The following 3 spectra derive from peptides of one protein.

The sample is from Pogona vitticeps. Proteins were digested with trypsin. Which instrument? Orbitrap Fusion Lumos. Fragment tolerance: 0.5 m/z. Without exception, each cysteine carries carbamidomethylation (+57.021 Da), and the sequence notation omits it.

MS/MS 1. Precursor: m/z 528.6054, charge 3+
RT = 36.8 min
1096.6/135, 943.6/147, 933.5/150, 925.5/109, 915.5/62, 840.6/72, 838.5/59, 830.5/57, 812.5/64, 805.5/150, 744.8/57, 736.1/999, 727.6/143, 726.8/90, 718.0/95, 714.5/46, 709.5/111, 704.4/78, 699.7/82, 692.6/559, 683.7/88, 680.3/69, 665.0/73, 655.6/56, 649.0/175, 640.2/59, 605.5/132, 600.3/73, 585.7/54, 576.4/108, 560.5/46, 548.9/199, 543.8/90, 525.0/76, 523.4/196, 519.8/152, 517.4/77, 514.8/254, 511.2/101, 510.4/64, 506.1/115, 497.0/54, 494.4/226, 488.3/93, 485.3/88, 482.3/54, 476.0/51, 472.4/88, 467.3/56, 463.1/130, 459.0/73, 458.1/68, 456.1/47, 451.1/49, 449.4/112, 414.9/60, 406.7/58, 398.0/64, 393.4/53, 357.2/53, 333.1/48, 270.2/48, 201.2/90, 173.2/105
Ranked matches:
1. ISSSLYQTKQDASR: 0.99
Matched peaks: [(333.1, "y3"), (576.4, "y5"), (704.4, "y6"), (805.5, "y7"), (933.5, "y8"), (467.3, "y8(2+)"), (1096.6, "y9"), (548.9, "y9(2+)"), (605.5, "y10(2+)"), (649.0, "y11(2+)"), (692.6, "y12(2+)"), (736.1, "y13(2+)"), (201.2, "b2"), (488.3, "b5"), (915.5, "y8-18"), (270.2, "b3-18"), (357.2, "b4-18"), (173.2, "a2")]

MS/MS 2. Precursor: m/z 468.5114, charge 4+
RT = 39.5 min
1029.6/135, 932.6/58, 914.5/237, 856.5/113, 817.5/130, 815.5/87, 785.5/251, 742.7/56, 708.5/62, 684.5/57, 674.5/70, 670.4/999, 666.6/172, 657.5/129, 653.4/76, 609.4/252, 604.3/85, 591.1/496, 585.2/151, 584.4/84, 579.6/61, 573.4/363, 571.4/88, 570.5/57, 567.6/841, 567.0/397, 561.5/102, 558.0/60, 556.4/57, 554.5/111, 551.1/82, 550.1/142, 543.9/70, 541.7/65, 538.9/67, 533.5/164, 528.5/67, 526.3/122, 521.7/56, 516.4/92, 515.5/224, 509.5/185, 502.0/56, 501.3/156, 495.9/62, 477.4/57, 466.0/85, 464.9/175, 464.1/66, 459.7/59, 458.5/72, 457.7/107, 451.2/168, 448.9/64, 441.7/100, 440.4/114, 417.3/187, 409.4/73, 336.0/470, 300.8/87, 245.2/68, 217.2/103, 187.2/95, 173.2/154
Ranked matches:
1. TATLNRTAKPFPGVQNR: 0.99
Matched peaks: [(417.3, "y3"), (516.4, "y4"), (573.4, "y5"), (670.4, "y6"), (336.0, "y6(2+)"), (817.5, "y7"), (409.4, "y7(2+)"), (914.5, "y8"), (533.5, "y14(3+)"), (591.1, "y16(3+)"), (173.2, "b2"), (501.3, "b5"), (657.5, "b6"), (556.4, "y5-17"), (653.4, "y6-17"), (457.7, "y8(2+) or y12(3+)"), (464.1, "p-18(4+)")]

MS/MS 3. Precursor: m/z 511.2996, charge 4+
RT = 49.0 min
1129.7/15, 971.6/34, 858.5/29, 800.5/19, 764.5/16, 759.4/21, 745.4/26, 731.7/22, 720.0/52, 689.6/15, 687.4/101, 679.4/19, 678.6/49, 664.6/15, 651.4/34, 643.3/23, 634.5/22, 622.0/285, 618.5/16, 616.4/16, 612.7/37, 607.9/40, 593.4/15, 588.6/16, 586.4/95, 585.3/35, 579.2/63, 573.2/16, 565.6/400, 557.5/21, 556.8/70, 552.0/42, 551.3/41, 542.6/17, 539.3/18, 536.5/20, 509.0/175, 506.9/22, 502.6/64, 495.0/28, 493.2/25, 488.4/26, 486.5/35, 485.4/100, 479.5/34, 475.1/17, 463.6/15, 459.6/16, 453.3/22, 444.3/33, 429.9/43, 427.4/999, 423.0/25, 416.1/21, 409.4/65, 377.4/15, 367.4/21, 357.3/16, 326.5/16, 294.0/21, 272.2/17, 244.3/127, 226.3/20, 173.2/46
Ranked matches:
1. TAVPRPHQELLITTGAIPK: 0.99
Matched peaks: [(244.3, "y2"), (485.4, "y5"), (586.4, "y6"), (687.4, "y7"), (173.2, "b2"), (272.2, "b3"), (444.3, "b8(2+)"), (509.0, "b9(2+)"), (1129.7, "b10"), (565.6, "b10(2+)"), (622.0, "b11(2+)"), (678.6, "b12(2+)"), (226.3, "y2-18"), (720.0, "b13-18(2+)"), (486.5, "y5+i")]

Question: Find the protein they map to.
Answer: Synaptopodin-2 isoform X1 (SYNPO2, A0A6J0SQE1).

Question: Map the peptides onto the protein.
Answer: TAVPRPHQELLITTGAIPK (122-140), ISSSLYQTKQDASR (541-554), TATLNRTAKPFPGVQNR (598-614).

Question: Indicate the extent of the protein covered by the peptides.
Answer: Out of 1282 residues, 50; that is 4%.